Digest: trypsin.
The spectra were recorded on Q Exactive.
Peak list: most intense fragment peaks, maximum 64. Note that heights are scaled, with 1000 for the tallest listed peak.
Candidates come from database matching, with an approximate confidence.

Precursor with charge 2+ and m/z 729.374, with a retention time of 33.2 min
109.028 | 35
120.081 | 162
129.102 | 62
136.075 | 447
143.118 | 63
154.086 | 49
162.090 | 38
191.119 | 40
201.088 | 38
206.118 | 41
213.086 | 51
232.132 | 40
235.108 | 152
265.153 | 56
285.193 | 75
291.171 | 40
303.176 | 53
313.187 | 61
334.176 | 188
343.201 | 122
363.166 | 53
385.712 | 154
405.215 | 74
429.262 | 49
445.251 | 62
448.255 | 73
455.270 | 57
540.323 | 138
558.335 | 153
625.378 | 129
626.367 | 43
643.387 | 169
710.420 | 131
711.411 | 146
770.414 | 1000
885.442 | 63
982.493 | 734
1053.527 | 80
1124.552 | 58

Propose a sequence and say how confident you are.
1) GIYAAPDPVEAAQR: 99%

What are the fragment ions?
{"136.075": "Imm-Y", "143.118": "a2", "201.088": "internal EA", "213.086": "internal PD", "235.108": "internal YA", "303.176": "y2", "334.176": "b3", "385.712": "y7++", "405.215": "b4", "445.251": "y4", "770.414": "y7", "885.442": "y8", "982.493": "y9", "1053.527": "y10"}

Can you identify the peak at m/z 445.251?
The annotation at m/z 445.251 is y4, which stands for the last 4 residues (AAQR), charge 1+.

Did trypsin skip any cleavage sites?
The peptide contains none.

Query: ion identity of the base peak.
The m/z 770.414 peak is y7, meaning the last 7 residues (PVEAAQR), charge 1+.